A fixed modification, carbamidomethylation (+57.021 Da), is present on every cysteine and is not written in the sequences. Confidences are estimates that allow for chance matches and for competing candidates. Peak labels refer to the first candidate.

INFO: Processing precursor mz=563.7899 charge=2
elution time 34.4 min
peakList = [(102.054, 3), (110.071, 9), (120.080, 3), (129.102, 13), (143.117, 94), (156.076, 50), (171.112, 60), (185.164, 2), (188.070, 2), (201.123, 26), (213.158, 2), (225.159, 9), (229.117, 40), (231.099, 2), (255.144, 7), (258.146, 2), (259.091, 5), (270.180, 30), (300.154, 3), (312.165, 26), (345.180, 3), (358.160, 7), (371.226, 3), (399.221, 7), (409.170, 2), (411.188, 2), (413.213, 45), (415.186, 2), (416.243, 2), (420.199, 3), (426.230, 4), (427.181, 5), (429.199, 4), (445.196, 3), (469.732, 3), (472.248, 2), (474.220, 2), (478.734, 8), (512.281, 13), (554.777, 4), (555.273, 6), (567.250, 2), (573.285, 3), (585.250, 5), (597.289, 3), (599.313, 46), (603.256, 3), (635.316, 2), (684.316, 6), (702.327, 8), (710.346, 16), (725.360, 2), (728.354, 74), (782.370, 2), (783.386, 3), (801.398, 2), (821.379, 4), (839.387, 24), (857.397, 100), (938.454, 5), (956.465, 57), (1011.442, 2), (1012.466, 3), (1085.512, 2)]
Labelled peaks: {"156.076": "y1 +H", "255.144": "y2 +V", "312.165": "y3 +G", "413.213": "y4 +T", "512.281": "y5 +V", "599.313": "y6 +S", "728.354": "y7 +E", "857.397": "y8 +E", "429.199": "y8^2", "956.465": "y9 +V", "478.734": "y9^2", "171.112": "b2 +GI", "270.180": "b3 +V", "399.221": "b4 +E", "710.346": "y7-H2O", "839.387": "y8-H2O", "420.199": "y8-H2O^2", "938.454": "y9-H2O", "469.732": "y9-H2O^2", "597.289": "b6-H2O", "143.117": "a2", "371.226": "a4", "554.777": "precursor-H2O^2", "555.273": "precursor-NH3^2", "185.164": "int IV-CO", "201.123": "int VT", "213.158": "int IV", "229.117": "int VE", "258.146": "int VTG", "259.091": "int EE", "358.160": "int VEE", "102.054": "imm. E", "110.071": "imm. H"}
Interpretation: GIVEESVTGVH (confidence 99%)
Formula: C48H79N13O18
Calculated monoisotopic mass: 1125.5666 Da
Precursor mass error: -1.2 ppm
Backbone bonds with an ion: 9 of 10
Precursor neutral mass: 1125.565 Da
Stretches of unproven order: G1-I2

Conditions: Source species: Homo sapiens. Fragmentation | HCD.